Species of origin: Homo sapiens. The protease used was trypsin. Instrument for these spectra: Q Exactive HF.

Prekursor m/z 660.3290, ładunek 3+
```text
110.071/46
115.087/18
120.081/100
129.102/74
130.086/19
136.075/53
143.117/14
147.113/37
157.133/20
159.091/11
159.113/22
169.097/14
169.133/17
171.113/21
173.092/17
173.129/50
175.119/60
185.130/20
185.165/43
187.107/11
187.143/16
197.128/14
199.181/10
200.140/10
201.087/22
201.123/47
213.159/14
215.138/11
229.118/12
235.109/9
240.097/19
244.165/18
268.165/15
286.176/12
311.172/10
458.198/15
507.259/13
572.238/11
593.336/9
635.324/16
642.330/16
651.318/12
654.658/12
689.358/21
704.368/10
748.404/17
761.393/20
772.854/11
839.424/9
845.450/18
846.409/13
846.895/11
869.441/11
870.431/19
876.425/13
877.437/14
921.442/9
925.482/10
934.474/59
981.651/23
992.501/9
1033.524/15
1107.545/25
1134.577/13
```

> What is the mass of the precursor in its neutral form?
The expression (m/z − 1.00728) × 3 evaluates to 1977.965 Da.

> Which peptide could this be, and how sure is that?
ARDDNPGLRDFEASFIR - 99%

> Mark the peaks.
imm F (120.08) | y1 (175.12) | internal PGL (268.17) | b4 (458.20) | b5 (572.24) | y5 (593.34) | parent-NH3+++ (654.66) | y12++ (704.37) | y13++ (761.39) | b14++ (772.85) | y7 (869.44) | y15++ (876.43)

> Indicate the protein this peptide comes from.
RNA 3'-terminal phosphate cyclase-like protein (RCL1, Q9Y2P8), residues 37 to 53.

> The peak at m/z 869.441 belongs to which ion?
For m/z 869.441, the assignment is y7: the last 7 residues (FEASFIR), charge 1+.